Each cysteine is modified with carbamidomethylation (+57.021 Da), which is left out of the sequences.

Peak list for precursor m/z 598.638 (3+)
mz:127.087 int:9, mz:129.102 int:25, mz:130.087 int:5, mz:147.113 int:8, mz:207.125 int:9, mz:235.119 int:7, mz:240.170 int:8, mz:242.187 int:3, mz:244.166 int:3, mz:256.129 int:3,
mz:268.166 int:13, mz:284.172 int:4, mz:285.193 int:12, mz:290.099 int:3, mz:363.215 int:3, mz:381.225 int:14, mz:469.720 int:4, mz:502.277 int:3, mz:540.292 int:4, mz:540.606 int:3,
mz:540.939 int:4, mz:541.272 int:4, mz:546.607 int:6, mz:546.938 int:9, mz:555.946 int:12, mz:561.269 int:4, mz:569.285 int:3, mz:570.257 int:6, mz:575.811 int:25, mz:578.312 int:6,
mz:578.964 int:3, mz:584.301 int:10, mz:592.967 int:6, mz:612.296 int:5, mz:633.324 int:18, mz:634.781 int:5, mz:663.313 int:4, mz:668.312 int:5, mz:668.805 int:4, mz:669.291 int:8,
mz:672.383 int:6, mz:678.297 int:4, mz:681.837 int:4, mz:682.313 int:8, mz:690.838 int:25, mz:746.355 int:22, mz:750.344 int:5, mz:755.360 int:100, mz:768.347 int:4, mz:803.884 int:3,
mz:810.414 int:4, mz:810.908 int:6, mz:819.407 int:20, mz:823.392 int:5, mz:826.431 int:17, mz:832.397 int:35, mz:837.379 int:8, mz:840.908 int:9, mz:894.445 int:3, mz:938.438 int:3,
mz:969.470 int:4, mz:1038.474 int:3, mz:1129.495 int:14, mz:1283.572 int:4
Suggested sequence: [+43.0058]-IKEDDAPRTIACPHK
Confidence in the match: high
Runners-up: none
Chemical formula: C75H124N24O25S | Bonds covered: 11 of 14 | Organism: Homo sapiens | Order taken from the database: P7-R8, T9-I10, A11-C12
Ion assignments:
mz:127.087 int:9 "n/a", mz:129.102 int:25 "a1", mz:130.087 int:5 "y1-NH3", mz:147.113 int:8 "y1", mz:207.125 int:9 "int. PH-CO", mz:235.119 int:7 "int. PH", mz:240.170 int:8 "n/a", mz:242.187 int:3 "n/a", mz:244.166 int:3 "n/a", mz:256.129 int:3 "b4-H2O++",
mz:268.166 int:13 "b2-NH3", mz:284.172 int:4 "y2", mz:285.193 int:12 "b2", mz:290.099 int:3 "n/a", mz:363.215 int:3 "y3-H2O", mz:381.225 int:14 "y3", mz:469.720 int:4 "n/a", mz:502.277 int:3 "n/a", mz:540.292 int:4 "y9++", mz:540.606 int:3 "n/a",
mz:540.939 int:4 "n/a", mz:541.272 int:4 "n/a", mz:546.607 int:6 "y14+++", mz:546.938 int:9 "y14+++ isotope", mz:555.946 int:12 "n/a", mz:561.269 int:4 "n/a", mz:569.285 int:3 "n/a", mz:570.257 int:6 "n/a", mz:575.811 int:25 "y10++", mz:578.312 int:6 "n/a",
mz:578.964 int:3 "n/a", mz:584.301 int:10 "n/a", mz:592.967 int:6 "parent-NH3+++", mz:612.296 int:5 "y5", mz:633.324 int:18 "y11++", mz:634.781 int:5 "n/a", mz:663.313 int:4 "n/a", mz:668.312 int:5 "n/a", mz:668.805 int:4 "n/a", mz:669.291 int:8 "n/a",
mz:672.383 int:6 "n/a", mz:678.297 int:4 "n/a", mz:681.837 int:4 "y12-H2O++", mz:682.313 int:8 "n/a", mz:690.838 int:25 "y12++", mz:746.355 int:22 "y13-H2O++", mz:750.344 int:5 "n/a", mz:755.360 int:100 "y13++", mz:768.347 int:4 "n/a", mz:803.884 int:3 "n/a",
mz:810.414 int:4 "n/a", mz:810.908 int:6 "n/a", mz:819.407 int:20 "y14++", mz:823.392 int:5 "n/a", mz:826.431 int:17 "y7", mz:832.397 int:35 "n/a", mz:837.379 int:8 "n/a", mz:840.908 int:9 "n/a", mz:894.445 int:3 "n/a", mz:938.438 int:3 "n/a",
mz:969.470 int:4 "n/a", mz:1038.474 int:3 "n/a", mz:1129.495 int:14 "n/a", mz:1283.572 int:4 "n/a"

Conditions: The sample derives from Homo sapiens. Sample conditions: strain: U2OS; treatment: hydroxyurea; time: 24 h; extract: His10-SUMO-2 conjugate purification (denaturing). The proteins underwent trypsin digestion. Precursor fragmentation: HCD.